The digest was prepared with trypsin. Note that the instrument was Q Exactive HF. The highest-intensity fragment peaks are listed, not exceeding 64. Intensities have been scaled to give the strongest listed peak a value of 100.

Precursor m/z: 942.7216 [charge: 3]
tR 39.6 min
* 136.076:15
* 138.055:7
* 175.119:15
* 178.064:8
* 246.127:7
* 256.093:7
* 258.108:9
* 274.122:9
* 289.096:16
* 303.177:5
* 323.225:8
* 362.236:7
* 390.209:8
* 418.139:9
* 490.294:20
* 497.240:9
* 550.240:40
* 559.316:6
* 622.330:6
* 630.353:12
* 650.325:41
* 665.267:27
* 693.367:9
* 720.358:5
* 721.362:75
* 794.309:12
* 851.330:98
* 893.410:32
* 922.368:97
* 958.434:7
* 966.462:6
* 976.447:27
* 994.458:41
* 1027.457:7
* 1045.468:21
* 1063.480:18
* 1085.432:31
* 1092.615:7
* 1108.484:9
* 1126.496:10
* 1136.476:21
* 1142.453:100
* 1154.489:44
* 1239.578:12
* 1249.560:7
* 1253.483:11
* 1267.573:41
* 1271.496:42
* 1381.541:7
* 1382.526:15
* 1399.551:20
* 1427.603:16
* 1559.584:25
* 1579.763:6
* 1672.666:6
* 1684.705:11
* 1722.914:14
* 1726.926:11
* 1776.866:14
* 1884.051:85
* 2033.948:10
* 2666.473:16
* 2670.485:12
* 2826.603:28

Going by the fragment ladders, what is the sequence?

Converting the precursor at m/z 942.7216 (3+) to neutral mass gives 2825.143 Da.

From a start of water plus a proton (19.018), the y ions read from the C-terminal end:
y1 175.119: +156.101 = R
y2 303.177: +128.058 = Q
y3 390.209: +87.032 = S
y4 550.240: +160.031 = C(+57.02)
y5 665.267: +115.027 = D
y6 794.309: +129.042 = E
y7 851.330: +57.021 = G
y8 922.368: +71.038 = A
y9 1085.432: +163.064 = Y
y10 1142.453: +57.021 = G
y11 1271.496: +129.043 = E
y12 1399.551: +128.055 = Q
y13 1559.584: +160.033 = C(+57.02)
y14 1672.666: +113.082 = L/I
Last y ion to whole peptide (MH+): 1153.48 = unidentified residues

Here is the b series, read from the N-terminus and starting from a proton (1.007):
b1 362.236: +361.229 = G with the terminal +304.21
b2 490.294: +128.058 = Q
b3 650.325: +160.031 = C(+57.02)
b4 721.362: +71.037 = A
b6 893.410: +172.048 = a gap, perhaps D + G
b7 994.458: +101.048 = T
b8 1154.489: +160.031 = C(+57.02)
b9 1267.573: +113.084 = L/I
b10 1427.603: +160.030 = C(+57.02)
b12 1684.705: +257.102 = a gap, perhaps A + W, or C(+57.02) + P, or E + Q

Result: (tmtpro)-GQC(cam)A{172.048}TC(cam)LC(cam)QEGYAGEDC(cam)SQR, incomplete where a mass is shown. Leu and Ile weigh the same, so both are written L.

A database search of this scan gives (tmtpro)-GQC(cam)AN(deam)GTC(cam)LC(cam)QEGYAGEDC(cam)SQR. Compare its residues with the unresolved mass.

172.048 Da is N(deam)G, whose residues add up to 172.048.
Whole peptide: calculated 2825.143 Da, measured 2825.143.

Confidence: high
Assigned peaks: 175.119 [y1], 303.177 [y2], 390.209 [y3], 550.240 [y4], 665.267 [y5], 794.309 [y6], 851.330 [y7], 922.368 [y8], 1085.432 [y9], 1142.453 [y10], 1271.496 [y11], 1399.551 [y12], 1559.584 [y13], 1672.666 [y14], 362.236 [b1], 490.294 [b2], 650.325 [b3], 721.362 [b4], 893.410 [b6], 994.458 [b7], 1154.489 [b8], 1267.573 [b9], 1427.603 [b10], 1684.705 [b12], 1253.483 [y11-H2O], 1381.541 [y12-H2O], 1382.526 [y12-NH3], 976.447 [b7-H2O], 1136.476 [b8-H2O], 1249.560 [b9-H2O], 622.330 [a3], 693.367 [a4], 966.462 [a7], 1126.496 [a8], 1239.578 [a9], 246.127 [int C(cam)L-CO], 258.108 [int QE], 274.122 [int C(cam)L], 289.096 [int QC(cam)], 418.139 [int C(cam)QE], 136.076 [immonium Y]